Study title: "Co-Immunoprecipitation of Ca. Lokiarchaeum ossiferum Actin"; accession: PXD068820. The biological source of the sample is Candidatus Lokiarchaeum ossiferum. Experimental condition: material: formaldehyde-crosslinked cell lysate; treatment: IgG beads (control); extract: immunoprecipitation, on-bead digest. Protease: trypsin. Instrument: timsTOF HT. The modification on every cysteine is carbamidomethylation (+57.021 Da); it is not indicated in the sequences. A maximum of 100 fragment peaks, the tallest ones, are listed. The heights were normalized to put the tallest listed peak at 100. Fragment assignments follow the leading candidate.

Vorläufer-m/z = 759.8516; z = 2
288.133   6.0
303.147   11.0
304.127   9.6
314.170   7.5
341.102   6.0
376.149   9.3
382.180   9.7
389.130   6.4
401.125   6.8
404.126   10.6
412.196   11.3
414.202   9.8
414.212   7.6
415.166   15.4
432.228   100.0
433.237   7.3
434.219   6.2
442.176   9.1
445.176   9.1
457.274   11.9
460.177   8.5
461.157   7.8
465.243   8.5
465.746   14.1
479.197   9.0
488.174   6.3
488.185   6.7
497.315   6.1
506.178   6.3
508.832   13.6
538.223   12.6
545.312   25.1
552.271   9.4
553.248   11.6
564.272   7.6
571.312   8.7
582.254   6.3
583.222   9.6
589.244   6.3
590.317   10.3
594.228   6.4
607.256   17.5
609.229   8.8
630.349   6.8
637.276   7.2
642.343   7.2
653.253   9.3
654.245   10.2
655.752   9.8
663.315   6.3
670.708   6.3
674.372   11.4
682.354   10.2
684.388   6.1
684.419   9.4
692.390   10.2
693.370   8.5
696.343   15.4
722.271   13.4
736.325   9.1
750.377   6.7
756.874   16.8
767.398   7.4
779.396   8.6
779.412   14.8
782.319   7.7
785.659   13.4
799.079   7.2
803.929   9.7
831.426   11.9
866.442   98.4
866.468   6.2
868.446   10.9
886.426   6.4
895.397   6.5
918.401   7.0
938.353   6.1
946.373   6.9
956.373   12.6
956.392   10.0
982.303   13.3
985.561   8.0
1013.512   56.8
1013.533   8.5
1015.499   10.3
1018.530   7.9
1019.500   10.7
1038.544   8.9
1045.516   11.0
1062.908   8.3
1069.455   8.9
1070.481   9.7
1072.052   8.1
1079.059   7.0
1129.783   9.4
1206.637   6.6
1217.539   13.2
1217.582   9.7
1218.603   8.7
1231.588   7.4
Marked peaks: 432.23 y4; 488.17 b5-H2O; 545.31 y5; 653.25 b6; 722.27 b7-H2O; 779.41 y7; 866.44 y8; 956.37 b9-H2O; 1013.51 y9; 1069.46 b10-H2O
Best match: DGEGFFSSFIPMGK
Confidence: 99%
PTMs: none | Error: +1.7 ppm | Protein's organism: Candidatus Lokiarchaeum | Measured neutral mass: 1517.689 Da